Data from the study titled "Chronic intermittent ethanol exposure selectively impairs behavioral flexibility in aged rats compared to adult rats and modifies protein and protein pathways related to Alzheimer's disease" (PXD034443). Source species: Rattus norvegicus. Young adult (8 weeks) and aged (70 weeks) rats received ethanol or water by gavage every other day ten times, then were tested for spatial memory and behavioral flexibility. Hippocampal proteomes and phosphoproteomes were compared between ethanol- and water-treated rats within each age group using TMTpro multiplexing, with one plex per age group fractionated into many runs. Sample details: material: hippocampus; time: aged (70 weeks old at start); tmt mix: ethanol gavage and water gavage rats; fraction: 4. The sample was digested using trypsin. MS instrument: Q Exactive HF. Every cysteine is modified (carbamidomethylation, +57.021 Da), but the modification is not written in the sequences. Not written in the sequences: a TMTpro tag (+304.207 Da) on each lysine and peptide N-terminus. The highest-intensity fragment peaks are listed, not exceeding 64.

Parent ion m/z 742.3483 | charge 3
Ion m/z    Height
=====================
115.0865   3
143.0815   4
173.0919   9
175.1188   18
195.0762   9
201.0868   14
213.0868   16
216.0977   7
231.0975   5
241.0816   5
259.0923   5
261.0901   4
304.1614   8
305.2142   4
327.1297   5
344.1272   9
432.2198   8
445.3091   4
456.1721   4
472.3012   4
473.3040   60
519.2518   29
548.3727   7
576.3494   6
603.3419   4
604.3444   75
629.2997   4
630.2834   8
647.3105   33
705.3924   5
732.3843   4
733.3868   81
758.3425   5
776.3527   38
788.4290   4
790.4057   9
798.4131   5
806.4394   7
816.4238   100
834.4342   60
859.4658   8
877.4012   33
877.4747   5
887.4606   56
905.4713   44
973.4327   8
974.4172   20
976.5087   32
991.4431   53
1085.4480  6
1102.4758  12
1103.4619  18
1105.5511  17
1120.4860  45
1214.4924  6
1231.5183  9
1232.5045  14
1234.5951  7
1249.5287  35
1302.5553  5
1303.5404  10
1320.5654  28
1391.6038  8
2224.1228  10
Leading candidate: PAMETAAEENTEQSQER
Estimated probability: 0.99
Formula: C83[13C]7H146N24[15N]2O37S
Calculated mass: 2224.0238 Da
Share of listed intensity explained: 92%
Bond coverage: 15 of 16
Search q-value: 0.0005
Stretches of unproven order: P1-A2
Peak assignments: b5-H2O+ at 816.4238 | b4+ at 733.3868 | b3+ at 604.3444 | b2+ at 473.3040 | b5+ at 834.4342 | b6-H2O+ at 887.4606 | y8+ at 991.4431 | y9+ at 1120.4860 | b6+ at 905.4713 | y6+ at 776.3527 | y10+ at 1249.5287 | y5+ at 647.3105 | y7+ at 877.4012 | b7+ at 976.5087 | y4+ at 519.2518 | y11+ at 1320.5654 | y8-NH3+ at 974.4172 | y9-NH3+ at 1103.4619 | y1+ at 175.1188 | b8+ at 1105.5511 | internal ET-H2O at 213.0868 | internal AE at 201.0868 | y10-NH3+ at 1232.5045 | y9-H2O+ at 1102.4758 | y11-NH3+ at 1303.5404 | y10-H2O+ at 1231.5183 | internal TA at 173.0919 | y2+ at 304.1614 | y12+ at 1391.6038 | y3+ at 432.2198 | y5-NH3+ at 630.2834 | y8-H2O+ at 973.4327 | b9+ at 1234.5951 | a5+ at 806.4394 | internal NT at 216.0977 | a3+ at 576.3494 | internal EE-H2O at 241.0816 | y6-H2O+ at 758.3425 | a6+ at 877.4747 | a4+ at 705.3924 | y11-H2O+ at 1302.5553 | internal ET at 231.0975 | internal EE at 259.0923 | cleaved tag at 305.2142 | a2+ at 445.3091 | internal AA at 143.0815 | internal ME at 261.0901 | y5-H2O+ at 629.2997 | internal AA-CO at 115.0865